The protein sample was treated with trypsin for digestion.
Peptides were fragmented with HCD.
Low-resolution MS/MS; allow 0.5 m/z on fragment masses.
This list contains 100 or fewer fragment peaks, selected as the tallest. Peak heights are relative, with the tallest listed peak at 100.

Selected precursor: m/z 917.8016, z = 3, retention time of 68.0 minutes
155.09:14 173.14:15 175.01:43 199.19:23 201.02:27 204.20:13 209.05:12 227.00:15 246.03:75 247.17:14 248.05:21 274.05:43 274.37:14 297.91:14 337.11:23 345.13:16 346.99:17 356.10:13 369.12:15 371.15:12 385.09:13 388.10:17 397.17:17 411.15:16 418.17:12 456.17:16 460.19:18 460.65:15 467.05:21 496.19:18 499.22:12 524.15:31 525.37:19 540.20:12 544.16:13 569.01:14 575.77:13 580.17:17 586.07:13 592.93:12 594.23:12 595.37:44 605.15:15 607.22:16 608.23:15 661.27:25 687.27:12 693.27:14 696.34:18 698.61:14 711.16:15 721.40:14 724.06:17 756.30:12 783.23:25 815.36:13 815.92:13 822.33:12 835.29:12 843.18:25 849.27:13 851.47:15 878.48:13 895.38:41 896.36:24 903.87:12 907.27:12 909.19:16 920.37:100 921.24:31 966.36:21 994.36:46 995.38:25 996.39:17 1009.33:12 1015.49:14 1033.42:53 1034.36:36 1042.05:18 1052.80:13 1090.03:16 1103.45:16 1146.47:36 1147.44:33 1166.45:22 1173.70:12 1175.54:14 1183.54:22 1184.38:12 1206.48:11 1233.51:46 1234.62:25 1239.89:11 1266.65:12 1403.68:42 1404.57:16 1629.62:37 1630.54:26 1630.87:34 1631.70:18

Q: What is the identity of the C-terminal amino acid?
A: R = arginine.

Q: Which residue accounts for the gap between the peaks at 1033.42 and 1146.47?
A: Observed 113.05, residue mass 113.08, matched to leucine or isoleucine (L/I).

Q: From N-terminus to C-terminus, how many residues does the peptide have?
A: Peptide length = 25 residues.

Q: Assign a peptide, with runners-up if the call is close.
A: C(+57.02)IIHAENGVKPEGLSLNPSQFLGDR [very high, 99%]

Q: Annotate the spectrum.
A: 175.01 is y1; 346.99 is y3; 460.19 is y4; 607.22 is y5; 822.33 is y7; 1033.42 is y9; 1146.47 is y10; 1233.51 is y11; 1403.68 is y13; 1629.62 is y15; 815.36 is y15²⁺; 1183.54 is y22²⁺; 274.05 is b2; 524.15 is b4; 595.37 is b5; 895.38 is b8; 994.36 is b9; 369.12 is b3-H2O; 246.03 is a2; 496.19 is a4; 966.36 is a9; 896.36 is b8 iso1; 995.38 is b9 iso1; 1034.36 is y9 iso1; 1147.44 is y10 iso1; 1234.62 is y11 iso1; 1404.57 is y13 iso1; 1630.54 is y15 iso1

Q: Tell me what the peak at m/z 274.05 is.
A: m/z 274.05, ion b2, the first 2 residues (CI), charge 1+.